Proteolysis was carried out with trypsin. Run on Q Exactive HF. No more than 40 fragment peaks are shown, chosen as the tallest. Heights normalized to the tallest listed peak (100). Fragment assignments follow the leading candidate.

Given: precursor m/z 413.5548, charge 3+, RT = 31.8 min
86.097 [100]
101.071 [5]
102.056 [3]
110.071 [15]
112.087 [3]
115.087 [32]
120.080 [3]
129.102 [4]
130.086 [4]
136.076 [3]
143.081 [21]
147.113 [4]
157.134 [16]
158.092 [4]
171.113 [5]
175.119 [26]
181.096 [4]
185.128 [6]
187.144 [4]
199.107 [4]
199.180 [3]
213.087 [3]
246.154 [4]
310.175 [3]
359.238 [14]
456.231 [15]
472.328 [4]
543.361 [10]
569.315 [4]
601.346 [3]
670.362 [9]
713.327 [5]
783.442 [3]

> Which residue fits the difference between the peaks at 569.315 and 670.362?
Observed 101.047, residue mass 101.048, matched to threonine (T).

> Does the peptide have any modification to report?
None.

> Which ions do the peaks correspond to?
175.119 = y1 | 456.231 = y4 | 569.315 = y5 | 670.362 = y6 | 783.442 = y7 | 143.081 = b2 | 158.092 = y1-NH3 | 115.087 = a2 | 171.113 = IG internal | 181.096 = PT-H2O internal | 199.107 = PT internal | 213.087 = DP internal | 86.097 = immonium L/I | 110.071 = immonium H | 112.087 = immonium R-NH3

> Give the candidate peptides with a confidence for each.
#1 AADPTLTIGSHR (very high)

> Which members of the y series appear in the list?
y1, y4, y5, y6 and y7.

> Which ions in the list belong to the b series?
b2.

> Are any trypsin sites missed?
None present.